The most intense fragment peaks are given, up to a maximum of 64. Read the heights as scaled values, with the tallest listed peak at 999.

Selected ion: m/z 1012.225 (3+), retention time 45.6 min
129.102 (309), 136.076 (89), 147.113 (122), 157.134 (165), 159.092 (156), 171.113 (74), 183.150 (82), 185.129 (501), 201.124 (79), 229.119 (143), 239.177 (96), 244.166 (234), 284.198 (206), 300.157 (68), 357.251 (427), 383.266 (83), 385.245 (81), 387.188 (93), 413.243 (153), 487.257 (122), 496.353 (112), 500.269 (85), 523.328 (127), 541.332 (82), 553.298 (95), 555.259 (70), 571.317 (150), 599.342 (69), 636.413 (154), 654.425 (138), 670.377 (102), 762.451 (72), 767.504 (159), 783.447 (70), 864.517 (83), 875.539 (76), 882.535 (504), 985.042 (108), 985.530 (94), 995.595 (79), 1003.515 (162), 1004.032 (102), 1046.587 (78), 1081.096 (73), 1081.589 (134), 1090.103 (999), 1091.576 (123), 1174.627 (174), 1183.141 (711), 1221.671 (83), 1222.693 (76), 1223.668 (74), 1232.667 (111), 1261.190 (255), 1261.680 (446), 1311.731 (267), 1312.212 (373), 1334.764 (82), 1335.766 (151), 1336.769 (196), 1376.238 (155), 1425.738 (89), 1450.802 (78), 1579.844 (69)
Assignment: LAVETGVWPLFEIENGEFKLNYKPLK, probability 90%
PTMs: none
Calculated mass: 3033.6215 Da
Matched intensity: 60%
Taxon: Methanococcus maripaludis
Stretches of unproven order: L1-A2, P9-L10, F11-I13, G16-K19, N21-K23, P24-L25
Annotated peaks:
129.102,y1-H2O
136.076,imm. Y
147.113,y1
157.134,a2
159.092,imm. W
171.113,int. AV
185.129,b2
201.124,int. VE-CO
229.119,int. VE
284.198,b3
300.157,int. AVE
357.251,y3
385.245,a4
387.188,int. VETG
413.243,b4
487.257,int. PLFE
553.298,b6-H2O
571.317,b6
670.377,b7
762.451,y6
875.539,y7
985.042,y16++
1081.096,y18-H2O++
1081.589,y18-NH3++
1090.103,y18++
1174.627,y19-NH3++
1183.141,y19++
1223.668,y20-H2O++
1232.667,y20++
1261.190,y21++
1336.769,y11
1376.238,y23++
1425.738,y24++
1450.802,y12
1579.844,y13

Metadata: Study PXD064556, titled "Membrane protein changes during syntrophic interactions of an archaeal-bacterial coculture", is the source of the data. Species listed for the study: Nitratidesulfovibrio vulgaris str. Hildenborough and Methanococcus maripaludis S2. The sample: treatment: monoculture; material: whole cells; medium: CCMA medium, anaerobic, 37 °C; time: stationary phase. The proteins were cleaved with trypsin. Run on Orbitrap Exploris 480, fragmented with HCD.